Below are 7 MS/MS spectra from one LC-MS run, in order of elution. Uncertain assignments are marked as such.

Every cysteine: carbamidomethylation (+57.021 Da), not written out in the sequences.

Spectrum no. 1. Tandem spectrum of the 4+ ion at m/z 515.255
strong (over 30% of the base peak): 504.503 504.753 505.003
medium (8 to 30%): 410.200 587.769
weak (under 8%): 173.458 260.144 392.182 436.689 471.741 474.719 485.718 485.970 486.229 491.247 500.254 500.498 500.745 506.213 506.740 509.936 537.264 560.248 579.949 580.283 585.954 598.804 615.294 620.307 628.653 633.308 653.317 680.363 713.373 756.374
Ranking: none found

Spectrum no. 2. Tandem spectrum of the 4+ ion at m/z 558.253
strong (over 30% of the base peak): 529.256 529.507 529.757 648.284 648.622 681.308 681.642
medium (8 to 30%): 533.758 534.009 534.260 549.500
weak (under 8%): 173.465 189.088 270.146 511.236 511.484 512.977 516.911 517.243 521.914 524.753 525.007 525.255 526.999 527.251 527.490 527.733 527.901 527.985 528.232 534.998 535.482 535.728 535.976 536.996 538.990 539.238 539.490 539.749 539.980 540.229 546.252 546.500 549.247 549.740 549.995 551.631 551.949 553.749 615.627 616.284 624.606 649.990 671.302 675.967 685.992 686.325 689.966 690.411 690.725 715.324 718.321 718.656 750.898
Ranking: unidentified

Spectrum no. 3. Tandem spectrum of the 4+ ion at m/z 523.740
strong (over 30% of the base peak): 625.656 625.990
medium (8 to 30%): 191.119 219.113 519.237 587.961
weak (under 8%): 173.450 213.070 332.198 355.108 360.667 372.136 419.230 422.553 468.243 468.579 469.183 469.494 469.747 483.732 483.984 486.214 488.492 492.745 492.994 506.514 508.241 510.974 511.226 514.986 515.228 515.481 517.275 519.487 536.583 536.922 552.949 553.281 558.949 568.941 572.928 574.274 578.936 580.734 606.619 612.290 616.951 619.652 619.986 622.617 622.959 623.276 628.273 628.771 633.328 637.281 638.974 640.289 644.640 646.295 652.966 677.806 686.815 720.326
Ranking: {"CPNCGTHYK(ac)LVPHQMAH": "85%"}
Chemical formula: C89H134N28O25S3 | Calculated monoisotopic mass: 2090.9237 Da | Backbone bonds with an ion: 13 of 16
Annotated peaks: 355.108 -> b(3)-NH3, 360.667 -> y(6)++, 372.136 -> b(3), 422.553 -> y(10)+++, 468.243 -> y(11)+++, 468.579 -> y(11)+++ 13C, 469.183 -> y(4)-NH3, 483.732 -> y(16)++++, 483.984 -> y(16)++++ 13C, 486.214 -> y(4), 519.237 -> prec-H2O++++, 519.487 -> prec-NH3++++, 574.274 -> y(14)+++, 578.936 -> b(14)+++, 580.734 -> b(9)++, 612.290 -> y(15)+++, 622.617 -> b(15)+++, 623.276 -> y(5), 628.273 -> b(10)-H2O++, 628.771 -> b(10)-NH3++, 633.328 -> y(10)++, 637.281 -> b(10)++, 644.640 -> y(16)+++, 646.295 -> b(16)+++, 677.806 -> b(11)-H2O++, 686.815 -> b(11)++, 720.326 -> y(6)

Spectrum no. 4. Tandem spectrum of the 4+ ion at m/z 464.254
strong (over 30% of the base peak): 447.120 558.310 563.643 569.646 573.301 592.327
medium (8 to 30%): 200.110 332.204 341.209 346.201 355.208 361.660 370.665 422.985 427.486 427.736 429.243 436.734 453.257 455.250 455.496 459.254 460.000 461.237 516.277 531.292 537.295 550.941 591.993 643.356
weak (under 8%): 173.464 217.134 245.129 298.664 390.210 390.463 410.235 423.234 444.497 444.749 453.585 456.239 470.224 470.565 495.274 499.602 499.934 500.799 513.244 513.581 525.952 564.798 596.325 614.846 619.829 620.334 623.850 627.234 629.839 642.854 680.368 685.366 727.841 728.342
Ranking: {"FPLHTINTVRVN(deam)GQEK": "90%"}
Chemical formula: C82H132N24O25 | Calculated monoisotopic mass: 1852.9795 Da | Backbone bonds with an ion: 8 of 15
Annotated peaks: 217.134 -> a(2), 245.129 -> b(2), 298.664 -> b(5)++, 346.201 -> b(6)-H2O++, 355.208 -> b(6)++, 427.486 -> y(15)++++, 427.736 -> y(15)++++ 13C, 460.000 -> prec-NH3++++, 461.237 -> y(4), 495.274 -> b(4), 499.602 -> y(13)+++, 499.934 -> y(13)+++ 13C, 516.277 -> y(9)++, 537.295 -> y(14)+++, 569.646 -> y(15)+++, 573.301 -> y(10)++, 596.325 -> b(5), 629.839 -> y(11)++, 680.368 -> y(12)++

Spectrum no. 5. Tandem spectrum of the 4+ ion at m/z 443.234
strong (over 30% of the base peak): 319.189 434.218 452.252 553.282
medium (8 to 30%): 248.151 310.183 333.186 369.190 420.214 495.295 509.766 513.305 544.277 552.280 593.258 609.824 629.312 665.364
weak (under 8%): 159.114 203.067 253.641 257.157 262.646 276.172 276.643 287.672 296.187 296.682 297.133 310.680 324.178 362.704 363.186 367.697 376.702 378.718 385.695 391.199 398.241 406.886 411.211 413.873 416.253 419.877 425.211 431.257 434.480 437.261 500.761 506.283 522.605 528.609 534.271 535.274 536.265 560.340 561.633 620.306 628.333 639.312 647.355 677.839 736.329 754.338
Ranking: {"SVHS(fo)LISDFKDPPTAK": "45%", "S(fo)VHSLISDFKDPPTAK": "40%"}
Too few site-determining ions to place the modification firmly.
Annotated peaks (first sequence): 159.114 -> a(2), 203.067 -> internal-SD, 248.151 -> y(5)-H2O++, 257.157 -> y(5)++, 276.172 -> internal-FK, 276.643 -> b(5)++, 324.178 -> b(6)-H2O++, 333.186 -> b(6)++, 367.697 -> b(7)-H2O++, 369.190 -> y(10)+++, 376.702 -> b(7)++, 378.718 -> y(7)++, 391.199 -> internal-DFK, 398.241 -> y(4)-H2O, 406.886 -> y(11)+++, 416.253 -> y(4), 419.877 -> b(11)+++, 420.214 -> b(11)+++ 13C, 425.211 -> b(8)-H2O++, 434.218 -> b(8)++, 452.252 -> y(8)++, 495.295 -> y(5)-H2O, 500.761 -> y(9)-H2O++, 509.766 -> y(9)++, 513.305 -> y(5), 528.609 -> y(14)+++, 534.271 -> b(5)-H2O, 544.277 -> y(10)-H2O++, 552.280 -> b(5), 553.282 -> y(10)++, 561.633 -> y(15)+++, 609.824 -> y(11)++, 620.306 -> b(11)-H2O++, 628.333 -> y(6), 629.312 -> b(11)++, 647.355 -> b(6)-H2O, 665.364 -> b(6), 677.839 -> b(12)++

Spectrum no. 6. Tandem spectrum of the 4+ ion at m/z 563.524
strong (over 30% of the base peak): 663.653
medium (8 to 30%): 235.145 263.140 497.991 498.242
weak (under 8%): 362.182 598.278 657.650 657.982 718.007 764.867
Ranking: {"VYPVHWQFNELDQHPADR": "55%"}
Annotated peaks: 235.145 -> a(2), 263.140 -> b(2), 362.182 -> y(6)++, 497.991 -> y(16)++++, 498.242 -> y(16)++++ 13C, 598.278 -> y(14)+++, 663.653 -> y(16)+++, 718.007 -> y(17)+++, 764.867 -> b(12)++

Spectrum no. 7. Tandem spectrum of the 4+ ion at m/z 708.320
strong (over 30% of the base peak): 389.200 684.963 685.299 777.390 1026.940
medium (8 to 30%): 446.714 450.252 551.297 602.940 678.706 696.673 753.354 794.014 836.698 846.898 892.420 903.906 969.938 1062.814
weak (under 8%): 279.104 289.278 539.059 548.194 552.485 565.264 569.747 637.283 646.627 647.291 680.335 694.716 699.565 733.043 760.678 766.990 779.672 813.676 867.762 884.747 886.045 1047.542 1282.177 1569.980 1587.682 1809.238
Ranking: {"IDRNGDRDTDFSLWDMDPETGAFR picked at isotope +1": "90%"}
Chemical formula: C120H177N35O43S | Calculated monoisotopic mass: 2828.2460 Da | Backbone bonds with an ion: 9 of 23
Annotated peaks: 389.200 -> y(7)++, 446.714 -> y(8)++, 450.252 -> y(4), 551.297 -> y(5), 569.747 -> y(10)++, 602.940 -> b(15)+++, 646.627 -> b(16)+++, 680.335 -> y(6), 684.963 -> b(17)+++, 685.299 -> b(17)+++ 13C, 753.354 -> b(13)++, 777.390 -> y(7), 794.014 -> b(20)+++, 836.698 -> b(22)+++, 892.420 -> y(8), 903.906 -> b(15)++, 1026.940 -> b(17)++

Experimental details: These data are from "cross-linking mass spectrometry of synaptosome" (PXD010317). Taxon: Mus musculus. Synaptosomes/microsomes isolated by sucrose-gradient centrifugation, cross-linked with 1 mM DSSO, reduced, alkylated, Lys-C/trypsin digested, SCX fractionated; C18 reversed-phase LC on Orbitrap with CID-MS2-MS3-ETD-MS2 acquisition. Recorded for this sample: run type: fraction series; strain: C57BL/6; material: cerebellum; extract: synaptosome fraction; treatment: DSSO cross-linking; fraction: SCX fraction 19. Digested with trypsin. Peptides were fragmented with CID and the spectra were recorded on LTQ Orbitrap Elite.